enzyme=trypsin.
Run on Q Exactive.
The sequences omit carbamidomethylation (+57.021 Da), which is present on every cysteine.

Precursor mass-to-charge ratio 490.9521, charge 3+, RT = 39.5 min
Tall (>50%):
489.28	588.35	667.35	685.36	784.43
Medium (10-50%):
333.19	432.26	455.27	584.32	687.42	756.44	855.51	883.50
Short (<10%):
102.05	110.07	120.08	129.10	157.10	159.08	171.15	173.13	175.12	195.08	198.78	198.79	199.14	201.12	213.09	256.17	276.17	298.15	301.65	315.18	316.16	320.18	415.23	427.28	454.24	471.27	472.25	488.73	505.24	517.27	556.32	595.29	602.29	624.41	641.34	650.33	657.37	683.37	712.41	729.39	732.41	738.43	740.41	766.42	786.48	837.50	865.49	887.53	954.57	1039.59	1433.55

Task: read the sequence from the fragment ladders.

Neutral precursor mass: 1469.834 Da, from m/z 490.9521 at charge 3+.

y series, read from the C-terminus, starting from water plus a proton (19.018):
y1 175.12: +156.10 = R
y2 276.17: +101.05 = T
y3 333.19: +57.02 = G
y4 432.26: +99.07 = V
y5 489.28: +57.02 = G
y6 588.35: +99.07 = V
y7 687.42: +99.07 = V
y8 786.48: +99.06 = V
y9 887.53: +101.05 = T
Last y -> MH+ (whole peptide): 583.31 = a stretch of undetermined residues

We read the b series from the N-terminus, starting from a proton (1.007):
b(n) 455.27: +454.26 = a stretch of undetermined residues
b(n) 584.32: +129.05 = E
b(n) 685.36: +101.04 = T
b(n) 784.43: +99.07 = V
b(n) 883.50: +99.07 = V
b(n) 1039.59: +156.09 = a gap consistent with R, or G + V

So far the sequence reads [454.26]ETVVVGVGTR, with masses in place of the unread parts.

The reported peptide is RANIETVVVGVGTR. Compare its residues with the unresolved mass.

RANI accounts for the 454.26 gap (calc. 454.265).
Calculated mass 1469.831 Da; observed 1469.834 Da.

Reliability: very strong
Annotated peaks:
102.05,imm. E
129.10,int. VG-CO
157.10,int. VG
159.08,int. GT
171.15,int. VV-CO
173.13,int. TV-CO
175.12,y1
199.14,int. VV
201.12,int. TV
256.17,int. VVG
276.17,y2
315.18,y3-H2O
316.16,y3-NH3
333.19,y3
415.23,y4-NH3
427.28,a4
432.26,y4
455.27,b4
471.27,y5-H2O
472.25,y5-NH3
489.28,y5
556.32,a5
584.32,b5
588.35,y6
657.37,a6
667.35,b6-H2O
685.36,b6
687.42,y7
756.44,a7
766.42,b7-H2O
784.43,b7
786.48,y8
855.51,a8
865.49,b8-H2O
883.50,b8
887.53,y9
1039.59,b10